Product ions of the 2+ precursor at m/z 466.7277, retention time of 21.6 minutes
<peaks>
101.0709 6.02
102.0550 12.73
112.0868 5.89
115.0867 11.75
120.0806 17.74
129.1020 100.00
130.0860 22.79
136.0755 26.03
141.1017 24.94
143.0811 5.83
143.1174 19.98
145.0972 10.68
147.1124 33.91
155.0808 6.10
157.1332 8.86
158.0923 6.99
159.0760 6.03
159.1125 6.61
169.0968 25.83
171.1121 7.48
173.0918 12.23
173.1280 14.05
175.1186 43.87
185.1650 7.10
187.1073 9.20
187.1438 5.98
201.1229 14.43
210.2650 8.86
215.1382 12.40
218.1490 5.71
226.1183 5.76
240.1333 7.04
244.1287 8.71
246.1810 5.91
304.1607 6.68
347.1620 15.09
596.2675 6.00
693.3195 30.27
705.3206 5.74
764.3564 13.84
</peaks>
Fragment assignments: [(102.0550, "imm(E)"), (112.0868, "imm(R-NH3)"), (136.0755, "imm(Y)"), (141.1017, "a2"), (158.0923, "y1-NH3"), (169.0968, "b2"), (175.1186, "y1"), (240.1333, "b3"), (304.1607, "y2"), (347.1620, "y5^2"), (596.2675, "y4"), (693.3195, "y5"), (764.3564, "y6")]
Proposed sequence: APAPYQ(+0.98)ER
Match confidence: 0.98
PTMs: deamidation on Q6 | Precursor error: +1.0 ppm

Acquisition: Recorded for this sample: organism: Homo sapiens; material: dental calculus; extract: EDTA demineralization, FASP tryptic digest. Digestion protease: trypsin. Tandem mass spectra were obtained on Q Exactive HF.